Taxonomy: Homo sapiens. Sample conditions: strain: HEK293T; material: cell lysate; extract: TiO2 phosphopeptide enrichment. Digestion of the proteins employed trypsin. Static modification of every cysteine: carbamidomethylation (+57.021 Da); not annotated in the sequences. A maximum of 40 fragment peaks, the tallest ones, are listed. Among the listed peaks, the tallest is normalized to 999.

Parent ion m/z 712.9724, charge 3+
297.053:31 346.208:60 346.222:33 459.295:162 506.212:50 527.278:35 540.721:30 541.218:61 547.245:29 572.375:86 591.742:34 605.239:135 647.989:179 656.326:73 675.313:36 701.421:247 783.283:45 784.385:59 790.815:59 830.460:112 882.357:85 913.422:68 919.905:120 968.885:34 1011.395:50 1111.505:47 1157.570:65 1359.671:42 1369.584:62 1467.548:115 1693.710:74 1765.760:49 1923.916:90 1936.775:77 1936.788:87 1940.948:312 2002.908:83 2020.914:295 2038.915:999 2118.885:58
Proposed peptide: SLKES[+79.9663]EQES[+79.9663]EEEILAQK, highly likely, 95%
Modifications: phosphorylation on S5 and phosphorylation on S9; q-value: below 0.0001; Source protein: HIRA-interacting protein 3 (HIRIP3, Q9BW71); Organism: Homo sapiens; Measured neutral mass: 2135.895 Da
Marked peaks: y3 346.208, y4 459.295, b8++ 506.212, b5-H3PO4 527.278, b9-H3PO4++ 540.721, y5 572.375, b10-H3PO4++ 605.239, b6-H3PO4 656.326, y6 701.421, b12++ 783.283, b7-H3PO4 784.385, b13-H3PO4++ 790.815, y7 830.460, b7 882.357, b8-H3PO4 913.422, y15-H3PO4++ 919.905, y15++ 968.885, b8 1011.395, y10-H3PO4 1157.570, b12-H3PO4 1467.548, b14-H3PO4 1693.710, y15 1936.788